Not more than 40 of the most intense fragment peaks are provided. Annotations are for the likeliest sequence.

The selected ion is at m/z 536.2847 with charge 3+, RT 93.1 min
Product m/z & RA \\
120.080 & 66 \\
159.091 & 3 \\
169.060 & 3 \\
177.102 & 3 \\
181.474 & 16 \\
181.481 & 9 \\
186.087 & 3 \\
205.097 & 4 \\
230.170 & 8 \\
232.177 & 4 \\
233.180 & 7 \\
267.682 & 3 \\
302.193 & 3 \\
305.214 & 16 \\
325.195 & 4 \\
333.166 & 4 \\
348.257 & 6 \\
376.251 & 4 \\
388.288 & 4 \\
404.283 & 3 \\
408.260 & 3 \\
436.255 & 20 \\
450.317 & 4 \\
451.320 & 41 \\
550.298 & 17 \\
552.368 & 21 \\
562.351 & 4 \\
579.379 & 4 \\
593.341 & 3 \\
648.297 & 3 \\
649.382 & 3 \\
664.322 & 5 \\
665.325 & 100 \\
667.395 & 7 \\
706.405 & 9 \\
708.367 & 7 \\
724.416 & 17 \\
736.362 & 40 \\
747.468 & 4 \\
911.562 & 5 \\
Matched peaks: y1 451.320, y2 552.368, y3 667.395, y4 724.416, b1 436.255, b2 550.298, b3 665.325, b4 736.362, y2-H2O^2 267.682, y3-H2O 649.382, y3-H2O^2 325.195, y4-H2O 706.405, b3-NH3 648.297, a1 408.260, a4 708.367, internal-FG-CO 177.102, internal-FG 205.097, Imm-F 120.080, tag ion 305.214
Proposed peptides:
* [TMTpro]-MNDAFGDTK[TMTpro]	99%
Chemical formula: C57[13C]14H113N13[15N]4O22S
Monoisotopic mass: 1605.8318 Da
Matched intensity: 78%
Cleavages seen: 8 of 8
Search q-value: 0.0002
Protein match: Transcription intermediary factor 1-beta (Trim28, Q62318)
Taxon: Mus musculus

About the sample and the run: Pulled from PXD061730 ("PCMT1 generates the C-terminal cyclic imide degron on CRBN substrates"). Organisms in this study: Homo sapiens and Mus musculus. Experimental condition: run type: fraction series; material: hippocampus; tmt channels: wild type and Crbn knockout mice (4 each); fraction: 4. Proteins were proteolysed with trypsin. Instrument: Orbitrap Eclipse; fragmentation: HCD.